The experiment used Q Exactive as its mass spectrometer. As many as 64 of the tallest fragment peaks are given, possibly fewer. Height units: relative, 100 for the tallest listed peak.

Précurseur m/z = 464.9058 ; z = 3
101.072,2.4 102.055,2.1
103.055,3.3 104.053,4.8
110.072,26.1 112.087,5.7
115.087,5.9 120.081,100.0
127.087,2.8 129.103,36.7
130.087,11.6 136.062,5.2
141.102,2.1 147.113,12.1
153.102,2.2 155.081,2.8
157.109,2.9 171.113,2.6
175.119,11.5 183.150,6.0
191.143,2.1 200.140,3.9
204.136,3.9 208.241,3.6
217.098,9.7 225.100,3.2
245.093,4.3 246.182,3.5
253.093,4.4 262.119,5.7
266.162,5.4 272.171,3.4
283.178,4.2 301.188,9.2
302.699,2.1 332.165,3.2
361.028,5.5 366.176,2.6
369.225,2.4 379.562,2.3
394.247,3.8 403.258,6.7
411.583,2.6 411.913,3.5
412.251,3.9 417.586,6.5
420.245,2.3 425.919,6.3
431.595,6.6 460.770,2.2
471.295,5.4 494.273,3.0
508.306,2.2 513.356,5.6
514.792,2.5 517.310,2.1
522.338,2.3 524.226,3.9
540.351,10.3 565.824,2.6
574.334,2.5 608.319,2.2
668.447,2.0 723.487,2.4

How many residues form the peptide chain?
11 residues.

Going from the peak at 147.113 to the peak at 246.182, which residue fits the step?
Difference 99.069, in line with valine (V) (residue mass 99.068).

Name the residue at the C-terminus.
Lysine, K.

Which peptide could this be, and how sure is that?
FNLDHKPS[Phospho]KVK 0.99

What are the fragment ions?
mz,ion
147.113,y1
246.182,y2
262.119,b2
129.103,y1-H2O
130.087,y1-NH3
540.351,y5-H3PO4
668.447,y6-H3PO4
403.258,y7-H3PO4++
460.770,y8-H3PO4++
517.310,y9-H3PO4++
574.334,y10-H3PO4++
245.093,b2-NH3
225.100,int(DH-CO)
253.093,int(DH)
266.162,int(HK)
366.176,int(LDH)
494.273,int(LDHK)
110.072,Imm-H
120.081,Imm-F

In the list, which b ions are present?
b2.

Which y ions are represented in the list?
y1 and y2.

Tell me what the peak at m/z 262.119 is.
The peak at m/z 262.119 is assigned to b2, which represents the first 2 residues (FN), charge 1+.

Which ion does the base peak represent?
m/z 120.081 is assigned as Imm-F, that is, the immonium ion of phenylalanine.